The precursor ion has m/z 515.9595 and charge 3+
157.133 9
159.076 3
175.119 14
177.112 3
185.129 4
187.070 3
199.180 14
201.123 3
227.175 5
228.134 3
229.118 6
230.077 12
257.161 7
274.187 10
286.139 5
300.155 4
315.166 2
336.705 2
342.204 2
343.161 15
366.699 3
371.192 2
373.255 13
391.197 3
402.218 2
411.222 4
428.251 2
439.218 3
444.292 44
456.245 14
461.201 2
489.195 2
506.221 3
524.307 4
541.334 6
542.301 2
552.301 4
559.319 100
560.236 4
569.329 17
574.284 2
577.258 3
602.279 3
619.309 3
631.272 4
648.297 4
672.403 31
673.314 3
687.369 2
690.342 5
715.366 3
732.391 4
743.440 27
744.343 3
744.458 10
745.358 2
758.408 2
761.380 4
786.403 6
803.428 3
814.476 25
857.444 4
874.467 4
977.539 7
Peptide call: LIDNLYAAIDAVVR - confident, 99%
Modified residues: none; Calculated mass: 1544.8562 Da; Share of listed intensity explained: 85%; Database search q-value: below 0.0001; Protein's organism: Aquifex aeolicus; Precursor neutral mass: 1544.857 Da
Fragment assignments: 157.13: int. AI-CO | 159.08: int. DA-CO | 175.12: y1 | 185.13: int. AI | 187.07: int. DA | 199.18: a2 | 201.12: int. ID-CO | 227.18: b2 | 228.13: int. NL | 229.12: int. ID | 230.08: int. DN | 257.16: y2-NH3 | 274.19: y2 | 286.14: int. DAV | 300.16: int. AID | 336.71: y6++ | 342.20: b3 | 343.16: int. IDN | 371.19: int. AAID | 373.26: y3 | 391.20: int. NLY | 428.25: a4 | 439.22: b4-NH3 | 444.29: y4 | 456.25: b4 | 506.22: int. DNLY | 541.33: a5 | 552.30: b5-NH3 | 559.32: y5 | 569.33: b5 | 672.40: y6 | 715.37: b6-NH3 | 732.39: b6 | 743.44: y7 | 786.40: b7-NH3 | 803.43: b7 | 814.48: y8 | 857.44: b8-NH3 | 874.47: b8 | 977.54: y9

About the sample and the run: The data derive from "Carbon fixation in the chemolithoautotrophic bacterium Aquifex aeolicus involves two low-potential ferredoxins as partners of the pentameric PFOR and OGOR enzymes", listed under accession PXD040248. Origin (species): Aquifex aeolicus. Shotgun proteomic profiling of the chemolithoautotrophic hyperthermophile Aquifex aeolicus grown on hydrogen, thiosulfate and CO2, to check which carbon fixation enzymes (reverse TCA cycle, putative Wood-Ljungdahl-like pathway) are produced. These two runs are duplicate total-protein extracts prepared with the S-Trap method; there is no experimental contrast. Experimental condition: strain: VF5; material: cells; medium: SME mineral medium with thiosulfate under H2/CO2; time: late exponential phase; extract: total protein extract (5% SDS), S-Trap digestion. The proteins had been digested by trypsin. The fragmentation method was HCD, and the measurements were made on Q Exactive.